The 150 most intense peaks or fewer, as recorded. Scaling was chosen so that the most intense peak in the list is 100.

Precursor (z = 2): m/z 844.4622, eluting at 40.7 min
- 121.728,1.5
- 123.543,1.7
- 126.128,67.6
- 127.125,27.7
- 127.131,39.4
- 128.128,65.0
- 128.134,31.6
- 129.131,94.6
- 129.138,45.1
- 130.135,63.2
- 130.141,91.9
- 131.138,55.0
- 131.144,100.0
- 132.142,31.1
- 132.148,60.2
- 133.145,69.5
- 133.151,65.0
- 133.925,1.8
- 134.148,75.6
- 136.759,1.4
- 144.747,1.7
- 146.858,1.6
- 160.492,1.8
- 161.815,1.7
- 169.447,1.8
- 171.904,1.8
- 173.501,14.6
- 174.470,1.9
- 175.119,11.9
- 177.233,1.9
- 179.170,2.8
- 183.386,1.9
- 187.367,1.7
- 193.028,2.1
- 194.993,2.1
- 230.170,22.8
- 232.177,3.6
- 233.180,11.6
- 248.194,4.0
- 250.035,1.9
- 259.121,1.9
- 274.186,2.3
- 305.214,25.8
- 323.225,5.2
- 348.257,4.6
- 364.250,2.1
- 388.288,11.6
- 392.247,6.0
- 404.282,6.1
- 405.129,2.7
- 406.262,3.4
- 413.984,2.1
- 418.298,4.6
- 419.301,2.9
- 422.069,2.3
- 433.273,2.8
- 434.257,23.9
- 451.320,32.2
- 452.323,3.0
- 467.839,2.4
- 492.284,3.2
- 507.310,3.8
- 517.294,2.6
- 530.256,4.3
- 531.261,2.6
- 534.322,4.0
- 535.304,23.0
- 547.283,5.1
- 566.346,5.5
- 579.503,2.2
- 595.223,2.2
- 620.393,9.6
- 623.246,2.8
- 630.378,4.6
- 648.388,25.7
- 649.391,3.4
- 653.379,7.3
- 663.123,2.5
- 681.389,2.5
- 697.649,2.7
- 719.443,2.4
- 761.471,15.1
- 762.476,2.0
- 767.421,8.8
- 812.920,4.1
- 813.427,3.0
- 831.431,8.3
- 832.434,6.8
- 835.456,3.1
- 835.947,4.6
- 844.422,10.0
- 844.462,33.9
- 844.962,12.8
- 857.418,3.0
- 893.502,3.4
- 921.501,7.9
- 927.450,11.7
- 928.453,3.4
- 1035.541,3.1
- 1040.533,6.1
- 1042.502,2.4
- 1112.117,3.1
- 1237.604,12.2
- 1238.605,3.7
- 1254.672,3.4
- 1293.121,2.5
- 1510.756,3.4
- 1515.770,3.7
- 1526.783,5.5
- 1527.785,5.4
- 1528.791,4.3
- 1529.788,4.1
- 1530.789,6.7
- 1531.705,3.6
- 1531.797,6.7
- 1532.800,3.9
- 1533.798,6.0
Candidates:
1. [TMTpro]-ETILC[Carbamidomethyl]NSDK[TMTpro], probability 99%
Monoisotopic mass: 1686.9108 Da
Precursor mass error: -0.5 ppm
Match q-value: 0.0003
Species: Rattus norvegicus
Precursor neutral mass: 1686.910 Da
Peak annotations:
- tag reporter, 126.128
- tag reporter, 127.125
- tag reporter, 127.131
- tag reporter, 128.128
- tag reporter, 128.134
- tag reporter, 129.131
- tag reporter, 129.138
- tag reporter, 130.135
- tag reporter, 130.141
- tag reporter, 131.138
- tag reporter, 131.144
- tag reporter, 132.142
- tag reporter, 132.148
- tag reporter, 133.145
- tag reporter, 133.151
- tag reporter, 134.148
- intact tag, 305.214
- a1, 406.262
- b1, 434.257
- y1, 451.320
- y1 13C, 452.323
- a2, 507.310
- b2-H2O, 517.294
- b2, 535.304
- y2, 566.346
- a3, 620.393
- b3-H2O, 630.378
- b3, 648.388
- b3 13C, 649.391
- y3, 653.379
- b4, 761.471
- b4 13C, 762.476
- y4, 767.421
- precursor-H2O++, 835.456
- precursor-NH3++, 835.947
- precursor++, 844.462
- precursor++ 13C, 844.962
- a5, 893.502
- b5, 921.501
- y5, 927.450
- y5 13C, 928.453
- b6, 1035.541
- y6, 1040.533
- b8, 1237.604
- b8 13C, 1238.605
- y8, 1254.672

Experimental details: Sampled organism(s): Rattus norvegicus. Recorded for this sample: material: whole brain. The sample was digested using trypsin. Spectra from Orbitrap Fusion, fragmentation method HCD.